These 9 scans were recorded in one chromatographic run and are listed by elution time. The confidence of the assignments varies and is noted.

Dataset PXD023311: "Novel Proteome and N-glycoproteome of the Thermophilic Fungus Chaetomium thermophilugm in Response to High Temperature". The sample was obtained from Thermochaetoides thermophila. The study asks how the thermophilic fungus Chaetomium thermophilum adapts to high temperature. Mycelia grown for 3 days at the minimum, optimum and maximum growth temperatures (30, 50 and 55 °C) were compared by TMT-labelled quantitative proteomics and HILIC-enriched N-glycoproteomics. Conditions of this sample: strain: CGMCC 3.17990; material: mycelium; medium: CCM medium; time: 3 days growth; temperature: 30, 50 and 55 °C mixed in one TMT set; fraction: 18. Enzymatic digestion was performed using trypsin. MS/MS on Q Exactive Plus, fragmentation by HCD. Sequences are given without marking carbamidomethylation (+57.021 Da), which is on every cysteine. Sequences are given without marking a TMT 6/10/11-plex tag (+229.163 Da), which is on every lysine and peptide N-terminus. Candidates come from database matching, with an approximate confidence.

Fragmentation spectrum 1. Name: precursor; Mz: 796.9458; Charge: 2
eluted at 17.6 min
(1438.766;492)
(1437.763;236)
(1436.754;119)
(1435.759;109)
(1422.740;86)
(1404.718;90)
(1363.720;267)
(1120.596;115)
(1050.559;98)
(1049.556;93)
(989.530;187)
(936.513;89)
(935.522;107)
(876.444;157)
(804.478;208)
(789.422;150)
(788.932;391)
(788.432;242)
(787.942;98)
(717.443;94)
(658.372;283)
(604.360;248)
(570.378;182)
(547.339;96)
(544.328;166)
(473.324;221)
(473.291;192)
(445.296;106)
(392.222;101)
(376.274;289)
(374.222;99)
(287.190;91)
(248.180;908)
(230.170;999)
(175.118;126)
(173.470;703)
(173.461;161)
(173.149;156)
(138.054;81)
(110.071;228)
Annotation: no ion series assigned
Call: unassigned

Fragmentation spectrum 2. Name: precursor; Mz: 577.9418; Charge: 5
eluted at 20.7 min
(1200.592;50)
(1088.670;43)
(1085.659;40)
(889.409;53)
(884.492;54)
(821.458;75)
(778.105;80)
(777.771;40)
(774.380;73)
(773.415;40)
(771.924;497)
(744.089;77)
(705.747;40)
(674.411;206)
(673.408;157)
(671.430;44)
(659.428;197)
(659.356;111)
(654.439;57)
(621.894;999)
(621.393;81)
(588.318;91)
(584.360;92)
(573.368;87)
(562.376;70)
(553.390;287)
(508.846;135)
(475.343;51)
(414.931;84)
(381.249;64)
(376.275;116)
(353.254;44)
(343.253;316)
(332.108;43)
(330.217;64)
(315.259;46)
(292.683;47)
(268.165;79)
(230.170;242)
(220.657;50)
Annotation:
376.275 → y1
475.343 → y2
562.376 → y3
659.428 → y4
330.217 → y4++
508.846 → y5++
573.368 → y6++
621.894 → y7++
414.931 → y7+++
671.430 → y8++
705.747 → y13+++
744.089 → y14+++
777.771 → y15+++
343.253 → b1
553.390 → b3
654.439 → b4
884.492 → b6
771.924 → b10++
821.458 → b11++
315.259 → a1
332.108 → internal TDD
584.360 → internal PEK
588.318 → internal KDD
659.356 → internal DDAK
230.170 → whole tag
778.105 → y15+++ isotope
Call: LPITDDAKDDVPEKPSVK selected as M+2
Confidence: 0.99
Mods: only the fixed ones
Elemental formula: C118[13C]16H223N25[15N]4O39
Order taken from the database: P2-I3, A7-D10

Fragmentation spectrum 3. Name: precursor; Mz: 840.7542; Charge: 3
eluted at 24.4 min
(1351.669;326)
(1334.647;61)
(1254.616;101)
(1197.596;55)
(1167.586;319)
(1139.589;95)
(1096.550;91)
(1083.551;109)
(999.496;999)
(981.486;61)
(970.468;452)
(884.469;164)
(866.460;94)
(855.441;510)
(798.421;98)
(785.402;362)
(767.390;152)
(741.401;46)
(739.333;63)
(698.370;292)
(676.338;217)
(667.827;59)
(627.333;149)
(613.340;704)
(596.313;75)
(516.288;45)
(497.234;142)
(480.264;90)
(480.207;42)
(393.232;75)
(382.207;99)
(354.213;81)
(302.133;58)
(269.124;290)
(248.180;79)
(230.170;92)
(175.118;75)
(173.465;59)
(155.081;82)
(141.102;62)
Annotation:
175.118 → y1
516.288 → y5
613.340 → y6
741.401 → y7
798.421 → y8
855.441 → y9
970.468 → y10
1083.551 → y11
1197.596 → y12
1254.616 → y13
1351.669 → y14
676.338 → y14++
393.232 → b1
480.264 → b2
627.333 → b3
698.370 → b4
785.402 → b5
884.469 → b6
999.496 → b7
1096.550 → b8
1167.586 → b9
596.313 → y6-NH3
1334.647 → y14-NH3
667.827 → y14-NH3++
767.390 → b5-H2O
866.460 → b6-H2O
981.486 → b7-H2O
1139.589 → a9
155.081 → internal PG
269.124 → internal PGN
302.133 → internal SVD
382.207 → internal PGNL
497.234 → internal PGNLD
230.170 → whole tag
Call: YSFASVDPAPGNLDGGQPGGNIR selected as M+2
Confidence: 0.99
Mods: only the fixed ones
Elemental formula: C107[13C]4H169N30[15N]O36
Order taken from the database: G19-I22

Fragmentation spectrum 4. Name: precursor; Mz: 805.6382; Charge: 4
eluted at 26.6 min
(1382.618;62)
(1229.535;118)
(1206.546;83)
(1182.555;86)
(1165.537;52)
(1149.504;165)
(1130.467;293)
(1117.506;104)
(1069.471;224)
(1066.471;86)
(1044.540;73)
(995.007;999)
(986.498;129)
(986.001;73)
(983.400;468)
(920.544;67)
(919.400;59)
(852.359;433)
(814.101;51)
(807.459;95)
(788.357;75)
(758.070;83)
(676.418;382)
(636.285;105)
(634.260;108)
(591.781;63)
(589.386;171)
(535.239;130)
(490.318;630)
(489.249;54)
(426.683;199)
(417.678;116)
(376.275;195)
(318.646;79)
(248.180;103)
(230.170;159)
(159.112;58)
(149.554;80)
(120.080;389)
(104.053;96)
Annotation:
376.275 → y1
490.318 → y2
589.386 → y3
676.418 → y4
807.459 → y5
920.544 → y6
995.007 → y16++
1044.540 → y17++
489.249 → b3
636.285 → b4
852.359 → b6
983.400 → b7
1130.467 → b8
1229.535 → b9
1149.504 → b19++
986.001 → y16-H2O++
986.498 → y16-NH3++
788.357 → b6-CH4SO
919.400 → b7-CH4SO
1066.471 → b8-CH4SO
1165.537 → b9-CH4SO
104.053 → immonium M
120.080 → immonium F
230.170 → whole tag
Call: DSGM[Oxidation]TDMFVPCGGRPESIDLMSVNK selected as M+2
Confidence: 0.99
Mods: oxidation on M4
Elemental formula: C129[13C]8H223N33[15N]2O45S4
Order taken from the database: D1-G3, T5-D6, P10-D19

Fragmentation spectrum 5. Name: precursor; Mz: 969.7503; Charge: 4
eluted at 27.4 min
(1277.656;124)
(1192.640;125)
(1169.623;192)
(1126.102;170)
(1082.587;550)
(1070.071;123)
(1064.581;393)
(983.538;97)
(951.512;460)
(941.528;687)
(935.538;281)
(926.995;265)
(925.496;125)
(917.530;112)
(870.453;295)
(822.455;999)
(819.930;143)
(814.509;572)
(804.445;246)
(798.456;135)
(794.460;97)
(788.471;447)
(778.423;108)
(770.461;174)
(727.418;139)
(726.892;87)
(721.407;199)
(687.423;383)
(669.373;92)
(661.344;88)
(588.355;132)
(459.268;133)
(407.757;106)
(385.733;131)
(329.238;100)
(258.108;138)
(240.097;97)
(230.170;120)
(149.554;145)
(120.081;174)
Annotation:
814.509 → y5
407.757 → y5++
669.373 → y10++
726.892 → y11++
819.930 → y12++
870.453 → y13++
926.995 → y14++
983.538 → y15++
1082.587 → y17++
1126.102 → y18++
1169.623 → y19++
1277.656 → y21++
329.238 → b1
588.355 → b4
687.423 → b5
788.471 → b6
935.538 → b7
1064.581 → b8
1192.640 → b9
770.461 → b6-H2O
917.530 → b7-H2O
240.097 → internal EQ-H2O
258.108 → internal EQ
120.081 → immonium F
230.170 → whole tag
Call: VTGTVTFEQESESSPTIITWDITGHDPNAKR selected as M+1
Confidence: 0.99
Mods: only the fixed ones
Elemental formula: C164[13C]8H270N42[15N]2O57
Order taken from the database: T2-T4, S11-E12, P15-T16, I22-D26, P27-R31

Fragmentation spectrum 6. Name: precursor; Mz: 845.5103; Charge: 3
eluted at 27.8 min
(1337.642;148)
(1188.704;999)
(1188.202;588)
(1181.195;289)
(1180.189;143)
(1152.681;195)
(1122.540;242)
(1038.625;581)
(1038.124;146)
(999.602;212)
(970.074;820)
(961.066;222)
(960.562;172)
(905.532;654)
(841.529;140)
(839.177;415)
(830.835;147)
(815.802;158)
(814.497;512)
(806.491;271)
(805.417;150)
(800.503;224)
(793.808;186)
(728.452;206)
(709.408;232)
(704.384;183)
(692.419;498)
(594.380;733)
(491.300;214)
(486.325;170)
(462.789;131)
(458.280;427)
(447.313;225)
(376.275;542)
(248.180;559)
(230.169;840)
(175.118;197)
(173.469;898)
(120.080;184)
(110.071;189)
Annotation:
376.275 → y1
447.313 → y2
594.380 → y3
709.408 → y4
905.532 → y6
1038.124 → y14++
692.419 → y14+++
458.280 → b2
486.325 → b4++
814.497 → b10++
970.074 → b13++
961.066 → b13-H2O++
839.177 → p-NH3+++
120.080 → immonium F
230.169 → whole tag
1038.625 → y14++ isotope
Call: LDKRPGLFLEPVDFAK selected as M+2
Confidence: 0.90
Mods: only the fixed ones
Elemental formula: C111[13C]12H197N24[15N]3O29
Order taken from the database: L1-D2, K3-R4, P5-E10, P11-V12

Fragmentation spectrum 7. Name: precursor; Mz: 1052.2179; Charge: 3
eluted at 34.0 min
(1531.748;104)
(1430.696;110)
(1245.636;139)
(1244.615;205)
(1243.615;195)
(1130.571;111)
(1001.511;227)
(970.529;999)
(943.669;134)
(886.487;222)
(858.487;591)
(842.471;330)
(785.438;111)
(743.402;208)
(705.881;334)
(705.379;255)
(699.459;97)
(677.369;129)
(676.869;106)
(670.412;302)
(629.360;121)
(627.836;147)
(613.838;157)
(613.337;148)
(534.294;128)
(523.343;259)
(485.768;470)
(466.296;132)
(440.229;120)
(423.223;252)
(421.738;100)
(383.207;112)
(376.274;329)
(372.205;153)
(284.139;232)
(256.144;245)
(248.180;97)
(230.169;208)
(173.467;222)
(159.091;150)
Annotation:
376.274 → y1
523.343 → y2
670.412 → y3
785.438 → y4
886.487 → y5
1001.511 → y6
1243.615 → y8
466.296 → b2
629.360 → b3
743.402 → b4
372.205 → b4++
842.471 → b5
421.738 → b5++
970.529 → b6
485.768 → b6++
534.294 → b7++
676.869 → b9++
705.379 → b10++
256.144 → internal PW-CO
284.139 → internal PW
383.207 → internal PWV
440.229 → internal PWVG
159.091 → immonium W
230.169 → whole tag
677.369 → b9++ isotope
705.881 → b10++ isotope
1244.615 → y8 isotope
Call: VHYNVQPWVGVLTWNQDTDFFK selected as M+3
Confidence: 0.55
Other possibilities: VHYNVQPWVGVLTWNQ[Deamidated]DTDFFK selected as M+2 (prob. 0.30); VHYNVQPWVGVLTWN[Deamidated]QDTDFFK selected as M+2 (prob. 0.10)

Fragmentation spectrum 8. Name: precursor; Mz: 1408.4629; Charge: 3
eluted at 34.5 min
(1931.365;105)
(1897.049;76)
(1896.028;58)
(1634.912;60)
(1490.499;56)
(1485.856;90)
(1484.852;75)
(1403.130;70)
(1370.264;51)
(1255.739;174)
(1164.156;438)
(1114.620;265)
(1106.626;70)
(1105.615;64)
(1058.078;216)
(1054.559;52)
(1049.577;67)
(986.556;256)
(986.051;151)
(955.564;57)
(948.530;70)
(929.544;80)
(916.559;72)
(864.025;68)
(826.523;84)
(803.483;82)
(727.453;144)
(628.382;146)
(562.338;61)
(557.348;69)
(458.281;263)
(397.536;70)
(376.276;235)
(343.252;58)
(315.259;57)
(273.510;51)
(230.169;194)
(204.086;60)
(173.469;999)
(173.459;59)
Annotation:
376.276 → y1
562.338 → y3
803.483 → y5
916.559 → y6
1255.739 → y9
1484.852 → y12
948.530 → y17++
343.252 → b1
458.281 → b2
557.348 → b3
628.382 → b4
727.453 → b5
826.523 → b6
955.564 → b7
864.025 → b12++
986.051 → b14++
1058.078 → b16++
1114.620 → b17++
1164.156 → b18++
1049.577 → b16-NH3++
1105.615 → b17-H2O++
315.259 → a1
230.169 → whole tag
986.556 → b14++ isotope
1485.856 → y12 isotope
Call: LDVAVVEATEIKEDGSIVPGASVGATPELLQLADK selected as M+1
Confidence: 0.99
Mods: only the fixed ones
Elemental formula: C179[13C]12H320N41[15N]3O61
Order taken from the database: A8-K12, E13-D14, G15-S16, P19-V23, G24-T26, P27-L29, Q31-L32, A33-D34

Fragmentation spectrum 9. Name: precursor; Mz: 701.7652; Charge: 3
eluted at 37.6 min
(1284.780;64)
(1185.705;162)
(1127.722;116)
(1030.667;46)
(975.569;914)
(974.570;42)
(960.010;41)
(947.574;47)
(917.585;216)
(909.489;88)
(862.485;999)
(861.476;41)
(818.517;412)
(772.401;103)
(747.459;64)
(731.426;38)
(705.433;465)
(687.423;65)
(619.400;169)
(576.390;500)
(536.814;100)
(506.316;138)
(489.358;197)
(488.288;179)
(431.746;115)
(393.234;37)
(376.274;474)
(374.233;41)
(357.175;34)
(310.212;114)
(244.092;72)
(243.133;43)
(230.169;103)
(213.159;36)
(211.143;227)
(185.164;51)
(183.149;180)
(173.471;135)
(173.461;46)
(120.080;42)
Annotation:
376.274 → y1
489.358 → y2
576.390 → y3
705.433 → y4
818.517 → y5
917.585 → y6
1030.667 → y7
1127.722 → y8
393.234 → b1
506.316 → b2
619.400 → b3
747.459 → b4
862.485 → b5
975.569 → b6
1185.705 → b8
1284.780 → b9
687.423 → y4-H2O
947.574 → a6
183.149 → internal LP-CO
185.164 → internal IV-CO
211.143 → internal LP
213.159 → internal IV
243.133 → internal IE
244.092 → internal QD
310.212 → internal PIV
357.175 → internal LQD
230.169 → whole tag
Call: YILQDLPIVIESLK selected as M+1
Confidence: 0.99
Mods: only the fixed ones
Elemental formula: C94[13C]8H170N18[15N]2O26
Order taken from the database: none